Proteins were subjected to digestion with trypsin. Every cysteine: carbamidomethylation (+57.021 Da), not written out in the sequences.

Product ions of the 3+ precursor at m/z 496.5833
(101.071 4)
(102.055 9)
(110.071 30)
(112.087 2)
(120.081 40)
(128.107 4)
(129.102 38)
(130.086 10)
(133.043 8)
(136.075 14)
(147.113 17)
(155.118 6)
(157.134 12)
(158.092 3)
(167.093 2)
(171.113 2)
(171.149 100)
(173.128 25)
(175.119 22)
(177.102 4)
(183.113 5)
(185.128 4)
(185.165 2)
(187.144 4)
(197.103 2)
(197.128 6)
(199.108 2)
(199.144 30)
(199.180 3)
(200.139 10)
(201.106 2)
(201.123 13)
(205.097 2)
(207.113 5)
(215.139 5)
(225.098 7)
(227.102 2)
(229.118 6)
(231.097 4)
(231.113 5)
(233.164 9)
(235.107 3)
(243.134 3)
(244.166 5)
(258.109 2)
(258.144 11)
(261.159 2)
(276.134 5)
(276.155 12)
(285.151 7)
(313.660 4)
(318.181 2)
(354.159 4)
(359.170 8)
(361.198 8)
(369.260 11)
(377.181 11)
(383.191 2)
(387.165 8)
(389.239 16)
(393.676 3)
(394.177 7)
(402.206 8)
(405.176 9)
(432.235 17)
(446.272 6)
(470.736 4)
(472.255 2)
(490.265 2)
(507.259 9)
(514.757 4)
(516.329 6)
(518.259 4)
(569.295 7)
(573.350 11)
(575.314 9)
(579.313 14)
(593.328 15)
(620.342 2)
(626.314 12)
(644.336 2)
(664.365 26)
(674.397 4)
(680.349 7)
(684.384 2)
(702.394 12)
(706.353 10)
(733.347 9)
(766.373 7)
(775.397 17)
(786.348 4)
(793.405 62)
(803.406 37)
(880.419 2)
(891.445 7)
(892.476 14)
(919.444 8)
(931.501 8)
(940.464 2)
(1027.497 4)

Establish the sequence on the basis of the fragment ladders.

Neutral precursor mass: 1486.728 Da, from m/z 496.5833 at charge 3+.

The y ions, taken from the C-terminus, build up from water plus a proton (19.018):
y1 175.119: +156.101 = R
y2 361.198: +186.079 = W
y3 432.235: +71.037 = A
y4 569.295: +137.060 = H
y5 626.314: +57.019 = G
y6 786.348: +160.034 = C(+57.02)
Spacing between the final y ion and MH+: 701.39 = a gap, not read here

For the b series, read from the N-terminus and start from a proton (1.007):
b 369.260: +368.253 = a gap, not read here
b 516.329: +147.069 = F
b 573.350: +57.021 = G
b 702.394: +129.044 = E
b 919.444: +217.050 = a gap that could be C(+57.02) + G

So far the sequence reads [368.253 Da]FGECGHAWR, with masses in place of the unread parts.

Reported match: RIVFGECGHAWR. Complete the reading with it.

368.253 Da is RIV, whose residues add up to 368.254.
Peptide mass: 1486.725 Da (calculated).

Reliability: 99%
What each peak is: 120.081 immonium F | 110.071 immonium H | 175.119 y1 | 432.235 y3 | 702.394 b6 | 626.314 y5 | 369.260 b3 | 573.350 b5 | 102.055 immonium E | 919.444 b8 | 133.043 immonium C(cam) | 361.198 y2 | 891.445 a8 | 285.151 y4++ | 569.295 y4 | 516.329 b4 | 674.397 a6 | 786.348 y6 | 313.660 y5++ | 158.092 y1-NH3 | 393.676 y6++ | 684.384 b6-H2O | 112.087 immonium R-NH3